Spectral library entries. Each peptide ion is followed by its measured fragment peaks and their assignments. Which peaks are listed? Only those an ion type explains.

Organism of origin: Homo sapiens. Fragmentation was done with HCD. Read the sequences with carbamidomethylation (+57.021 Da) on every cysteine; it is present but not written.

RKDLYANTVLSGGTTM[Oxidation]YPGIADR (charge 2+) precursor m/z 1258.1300
pic 175.120 / 23 "y1"
pic 201.124 / 6 "internal-TV"
pic 290.146 / 10 "y2"
pic 361.183 / 43 "y3"
pic 392.181 / 29 "internal-DLY"
pic 463.220 / 18 "internal-DLYA"
pic 531.283 / 5 "y5"
pic 628.342 / 100 "y6"
pic 777.378 / 19 "y15²⁺"
pic 791.410 / 31 "y7"
pic 938.438 / 18 "y8"
pic 1039.491 / 18 "y9"
pic 1140.539 / 6 "y10"
pic 1197.562 / 21 "y11"
pic 1254.581 / 65 "y12"
pic 1277.608 / 17 "y13-CH4SO"
pic 1341.606 / 73 "y13"
pic 1454.698 / 87 "y14"
pic 1553.772 / 20 "y15"
pic 1654.818 / 7 "y16"
How sure: 0.98